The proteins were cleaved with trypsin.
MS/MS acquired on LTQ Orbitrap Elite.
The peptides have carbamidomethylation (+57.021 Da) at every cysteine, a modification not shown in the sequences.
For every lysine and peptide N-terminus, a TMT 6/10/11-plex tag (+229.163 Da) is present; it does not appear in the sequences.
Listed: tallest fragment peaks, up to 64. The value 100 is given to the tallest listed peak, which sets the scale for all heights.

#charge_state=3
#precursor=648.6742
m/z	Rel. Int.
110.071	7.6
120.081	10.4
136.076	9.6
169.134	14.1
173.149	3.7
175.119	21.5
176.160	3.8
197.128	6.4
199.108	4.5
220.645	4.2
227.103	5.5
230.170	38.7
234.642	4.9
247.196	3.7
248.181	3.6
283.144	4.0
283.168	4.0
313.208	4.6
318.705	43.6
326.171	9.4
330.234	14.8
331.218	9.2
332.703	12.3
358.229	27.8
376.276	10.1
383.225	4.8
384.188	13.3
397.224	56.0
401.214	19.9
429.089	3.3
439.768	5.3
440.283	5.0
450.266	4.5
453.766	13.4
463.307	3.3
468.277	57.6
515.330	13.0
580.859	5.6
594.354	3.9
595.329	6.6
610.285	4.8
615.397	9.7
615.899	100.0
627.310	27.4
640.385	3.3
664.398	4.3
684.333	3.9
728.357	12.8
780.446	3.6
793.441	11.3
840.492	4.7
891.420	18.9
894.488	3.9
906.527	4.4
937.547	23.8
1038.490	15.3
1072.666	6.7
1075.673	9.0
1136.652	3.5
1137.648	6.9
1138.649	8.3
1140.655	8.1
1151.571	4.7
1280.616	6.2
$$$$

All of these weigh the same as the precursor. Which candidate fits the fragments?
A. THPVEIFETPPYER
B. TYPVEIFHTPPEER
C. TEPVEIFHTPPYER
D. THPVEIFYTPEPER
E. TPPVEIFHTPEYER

D: THPVEIFYTPEPER. The counts of b and y ions that match are 15 for A, 4 for B, 2 for C, 18 for D and 2 for E.

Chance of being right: 99%
Marked peaks:
- 468.277: b2
- 397.224: b5²⁺
- 230.170: tag ion
- 627.310: y5
- 175.119: y1
- 401.214: y3
- 891.420: y7
- 1038.490: y8
- 169.134: int PV-CO
- 453.766: b6²⁺
- 384.188: y3-NH3
- 728.357: y6
- 332.703: b4²⁺
- 793.441: b5
- 120.081: F immonium
- 136.076: Y immonium
- 326.171: int PVE
- 331.218: b1
- 110.071: H immonium
- 197.128: int PV
- 1280.616: y10
- 227.103: int PE
- 440.283: a2
- 234.642: b2²⁺
- 610.285: y5-NH3
- 1151.571: y9
- 450.266: b2-H2O
- 199.108: int TP
- 906.527: b6
- 664.398: b4
- 283.168: b3²⁺